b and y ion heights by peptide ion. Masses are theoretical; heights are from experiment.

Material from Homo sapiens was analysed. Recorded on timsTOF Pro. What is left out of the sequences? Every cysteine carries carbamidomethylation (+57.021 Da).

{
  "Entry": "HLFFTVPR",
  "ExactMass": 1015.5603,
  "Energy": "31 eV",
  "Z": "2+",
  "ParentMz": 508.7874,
  "ms2": {"251.150": [42, "b2"],"272.172": [61, "y2"],"371.240": [23, "y3"],"398.219": [10, "b3"],"472.288": [18, "y4"],"545.287": [10, "b4"],"619.356": [52, "y5"],"766.425": [100, "y6"],"879.509": [58, "y7"]}
}

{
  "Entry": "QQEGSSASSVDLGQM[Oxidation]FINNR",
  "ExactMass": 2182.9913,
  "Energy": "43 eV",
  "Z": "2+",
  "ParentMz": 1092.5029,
  "ms2": {"257.124": [100, "b2"],"403.205": [37, "y3"],"443.188": [42, "b4"],"516.289": [75, "y4"],"663.357": [24, "y5"],"688.290": [49, "b7"],"775.322": [45, "b8"],"810.393": [71, "y6"],"938.451": [66, "y7"],"961.422": [54, "b10"],"995.473": [46, "y8"],"1076.449": [39, "b11"],"1108.557": [11, "y9"],"1189.533": [54, "b12"],"1223.584": [60, "y10"]}
}

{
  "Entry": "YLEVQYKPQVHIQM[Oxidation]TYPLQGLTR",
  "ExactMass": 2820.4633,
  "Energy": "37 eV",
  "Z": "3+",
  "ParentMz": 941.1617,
  "ms2": {"276.167": [70, "y2"],"406.197": [100, "b3"],"505.266": [54, "b4"],"633.324": [39, "b5"],"718.882": [58, "y12++"],"749.906": [45, "b12++"],"784.468": [32, "y7"],"887.453": [52, "b14++"],"924.483": [43, "b7"],"937.977": [57, "b15++"],"947.531": [21, "y8"],"949.501": [74, "y16++"],"1013.549": [48, "y17++"],"1019.509": [32, "b16++"],"1068.035": [45, "b17++"],"1124.577": [55, "b18++"],"1208.644": [31, "y20++"],"1273.165": [49, "y21++"],"1323.673": [49, "y11"]}
}

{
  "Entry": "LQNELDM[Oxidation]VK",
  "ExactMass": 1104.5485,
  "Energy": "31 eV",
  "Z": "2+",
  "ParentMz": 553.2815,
  "ms2": {"242.150": [29, "b2"],"356.193": [4, "b3"],"393.217": [43, "y3"],"485.235": [14, "b4"],"508.244": [73, "y4"],"621.328": [19, "y5"],"750.370": [30, "y6"],"864.413": [100, "y7"],"992.472": [21, "y8"]}
}

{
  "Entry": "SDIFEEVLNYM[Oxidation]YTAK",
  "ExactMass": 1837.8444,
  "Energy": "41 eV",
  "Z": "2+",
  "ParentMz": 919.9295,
  "ms2": {"316.150": [78, "b3"],"319.198": [85, "y3"],"463.219": [21, "b4"],"482.261": [36, "y4"],"592.261": [57, "b5"],"629.296": [69, "y5"],"721.304": [51, "b6"],"792.360": [26, "y6"],"820.372": [100, "b7"],"906.403": [62, "y7"],"933.456": [47, "b8"],"1019.487": [68, "y8"],"1118.555": [65, "y9"],"1210.563": [10, "b10"],"1247.598": [45, "y10"],"1376.640": [26, "y11"]}
}

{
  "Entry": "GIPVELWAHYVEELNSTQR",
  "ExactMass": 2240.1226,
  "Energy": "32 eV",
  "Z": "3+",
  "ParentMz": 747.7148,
  "ms2": {"404.225": [17, "y3"],"491.257": [100, "y4"],"496.277": [30, "b5"],"502.272": [42, "b9++"],"583.803": [25, "b10++"],"605.300": [72, "y5"],"609.361": [37, "b6"],"619.804": [43, "y10++"],"633.338": [84, "b11++"],"688.334": [57, "y11++"],"718.384": [23, "y6"],"723.852": [73, "y12++"],"816.892": [22, "y13++"],"847.427": [18, "y7"],"873.434": [47, "y14++"],"937.955": [53, "y15++"],"969.983": [19, "b17++"],"976.469": [50, "y8"],"987.489": [45, "y16++"],"1003.536": [20, "b9"],"1036.016": [72, "y17++"],"1075.538": [50, "y9"],"1238.601": [20, "y10"]}
}

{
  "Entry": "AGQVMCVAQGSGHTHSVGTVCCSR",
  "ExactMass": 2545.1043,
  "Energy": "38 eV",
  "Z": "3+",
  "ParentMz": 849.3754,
  "ms2": {"257.124": [61, "b3"],"356.193": [81, "b4"],"487.233": [36, "b5"],"581.758": [73, "y10++"],"582.212": [42, "y4"],"632.282": [53, "y11++"],"647.264": [27, "b6"],"681.281": [59, "y5"],"700.812": [35, "y12++"],"729.322": [100, "y13++"],"746.332": [14, "b7"],"761.338": [64, "b15++"],"772.838": [46, "y14++"],"782.328": [55, "y6"],"801.349": [65, "y15++"],"817.370": [46, "b8"],"839.350": [35, "y7"],"854.388": [46, "b17++"],"865.378": [70, "y16++"],"900.897": [79, "y17++"],"945.428": [34, "b9"],"950.431": [44, "y18++"],"1002.450": [35, "b10"],"1025.450": [46, "y9"],"1030.446": [87, "y19++"],"1089.482": [23, "b11"],"1095.967": [80, "y20++"],"1145.501": [33, "y21++"],"1146.503": [45, "b12"],"1263.557": [30, "y11"],"1283.562": [22, "b13"]}
}

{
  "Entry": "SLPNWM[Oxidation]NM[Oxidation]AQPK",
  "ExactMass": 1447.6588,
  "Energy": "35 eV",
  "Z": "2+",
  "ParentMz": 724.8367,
  "ms2": {"244.166": [100, "y2"],"590.297": [43, "y5"],"704.340": [79, "y6"],"851.375": [74, "y7"],"1037.454": [30, "y8"],"1151.497": [14, "y9"],"1248.550": [28, "y10"]}
}